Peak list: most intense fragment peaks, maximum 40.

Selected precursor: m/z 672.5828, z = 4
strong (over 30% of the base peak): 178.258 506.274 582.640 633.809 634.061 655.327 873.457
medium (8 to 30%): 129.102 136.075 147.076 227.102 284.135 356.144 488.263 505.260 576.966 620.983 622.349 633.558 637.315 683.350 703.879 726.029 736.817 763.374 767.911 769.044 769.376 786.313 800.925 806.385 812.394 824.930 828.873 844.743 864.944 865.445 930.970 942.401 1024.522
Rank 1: VGPEEESVDPNQYYKIRSQAIHQ (0.99)
Formula: C117H179N33O40; Monoisotopic mass: 2686.2987 Da; Explained intensity: 53%; Protein: Lysine--tRNA ligase (KARS1, Q15046); Location: 64-86; Species: Homo sapiens
Assigned peaks: {"a(2)": 129.102, "immonium Y": 136.075, "y(1)": 147.076, "y(2)": 284.135, "internal PEE": 356.144, "y(14)^3": 582.640, "y(15)^3": 620.983, "y(10)^2": 622.349, "y(21)^4": 633.558, "y(21)^4 iso1": 633.809, "y(21)^4 iso2": 634.061, "y(6)": 683.350, "y(11)^2": 703.879, "y(18)^3": 726.029, "y(12)^2": 767.911, "y(19)^3": 769.044, "y(19)^3 iso1": 769.376, "y(13)^2": 824.930, "y(14)-NH3^2": 864.944, "y(14)-NH3^2 iso1": 865.445, "y(14)^2": 873.457, "y(15)^2": 930.970, "b(9)": 942.401}

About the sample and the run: The sample derives from Homo sapiens. Sample conditions: material: brain tumor tissue; clinical group: medulloblastoma; extract: HLA class II immunoprecipitation (Tü39 and L243). Protease digestion: not performed. Run on Orbitrap Fusion Lumos, fragmented with HCD.